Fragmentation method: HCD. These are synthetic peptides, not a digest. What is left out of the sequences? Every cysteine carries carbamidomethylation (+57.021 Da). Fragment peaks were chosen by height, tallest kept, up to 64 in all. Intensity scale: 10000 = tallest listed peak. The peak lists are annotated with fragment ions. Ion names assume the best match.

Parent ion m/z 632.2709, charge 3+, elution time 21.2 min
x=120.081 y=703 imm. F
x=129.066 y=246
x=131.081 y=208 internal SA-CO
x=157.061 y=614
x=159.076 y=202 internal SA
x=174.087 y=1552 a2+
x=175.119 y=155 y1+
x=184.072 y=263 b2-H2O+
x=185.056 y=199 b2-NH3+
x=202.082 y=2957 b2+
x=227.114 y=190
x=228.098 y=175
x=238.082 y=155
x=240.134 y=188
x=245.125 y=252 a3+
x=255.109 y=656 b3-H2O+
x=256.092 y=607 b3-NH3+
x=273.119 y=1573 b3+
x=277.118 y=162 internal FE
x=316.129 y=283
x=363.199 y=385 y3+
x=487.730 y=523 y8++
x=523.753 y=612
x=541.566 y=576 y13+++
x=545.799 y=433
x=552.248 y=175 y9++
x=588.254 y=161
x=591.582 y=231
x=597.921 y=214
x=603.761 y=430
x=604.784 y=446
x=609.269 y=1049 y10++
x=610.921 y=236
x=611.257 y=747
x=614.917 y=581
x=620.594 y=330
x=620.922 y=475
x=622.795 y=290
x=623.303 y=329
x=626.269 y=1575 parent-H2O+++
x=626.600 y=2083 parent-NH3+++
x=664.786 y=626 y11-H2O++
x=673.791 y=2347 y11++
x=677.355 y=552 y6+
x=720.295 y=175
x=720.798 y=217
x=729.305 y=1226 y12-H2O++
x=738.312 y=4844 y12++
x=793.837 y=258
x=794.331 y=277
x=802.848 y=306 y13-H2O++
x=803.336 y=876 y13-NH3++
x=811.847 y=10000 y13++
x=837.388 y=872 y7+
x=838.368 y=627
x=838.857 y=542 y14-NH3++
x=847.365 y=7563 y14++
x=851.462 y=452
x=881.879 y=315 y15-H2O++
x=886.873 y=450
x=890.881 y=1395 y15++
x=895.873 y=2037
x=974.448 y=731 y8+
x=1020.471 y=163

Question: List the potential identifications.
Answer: NSAFEENEHCSNLSTR - very high